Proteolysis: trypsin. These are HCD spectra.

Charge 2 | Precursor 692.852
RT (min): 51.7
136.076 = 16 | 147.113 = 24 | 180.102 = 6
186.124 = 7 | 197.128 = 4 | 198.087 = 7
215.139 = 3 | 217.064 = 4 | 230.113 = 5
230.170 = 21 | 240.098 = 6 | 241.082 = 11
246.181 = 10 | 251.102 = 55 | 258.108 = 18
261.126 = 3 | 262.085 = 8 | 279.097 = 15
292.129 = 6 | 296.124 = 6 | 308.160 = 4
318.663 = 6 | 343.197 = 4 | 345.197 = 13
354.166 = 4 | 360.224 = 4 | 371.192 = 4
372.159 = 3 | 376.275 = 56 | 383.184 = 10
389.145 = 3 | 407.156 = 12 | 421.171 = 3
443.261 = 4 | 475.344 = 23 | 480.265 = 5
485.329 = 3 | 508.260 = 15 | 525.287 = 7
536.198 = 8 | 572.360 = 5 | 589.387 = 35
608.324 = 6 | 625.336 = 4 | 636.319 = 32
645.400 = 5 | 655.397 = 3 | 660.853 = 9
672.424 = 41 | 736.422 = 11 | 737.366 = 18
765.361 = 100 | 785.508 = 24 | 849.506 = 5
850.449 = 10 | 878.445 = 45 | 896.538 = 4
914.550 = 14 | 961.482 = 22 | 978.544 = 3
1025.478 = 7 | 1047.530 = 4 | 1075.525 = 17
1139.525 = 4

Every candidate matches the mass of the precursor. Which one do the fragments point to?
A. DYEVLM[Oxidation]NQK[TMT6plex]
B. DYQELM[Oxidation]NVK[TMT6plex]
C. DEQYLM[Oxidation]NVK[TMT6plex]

DYQELM[Oxidation]NVK[TMT6plex], candidate B. b and y ion matches: 2 for A, 9 for B and 6 for C.

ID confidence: very strong, 99%
Peak identities: {"y1": 376.275, "y2": 475.344, "y3": 589.387, "y4": 736.422, "y5": 849.506, "y6": 978.544, "b2": 279.097, "b3": 407.156, "b4": 536.198, "y3-NH3": 572.360, "y4-CH4SO": 672.424, "y5-CH4SO": 785.508, "y6-CH4SO": 914.550, "b3-H2O": 389.145, "a2": 251.102, "p-CH4SO++": 660.853, "int QEL": 371.192, "int YQE": 421.171, "imm Y": 136.076, "intact tag": 230.170}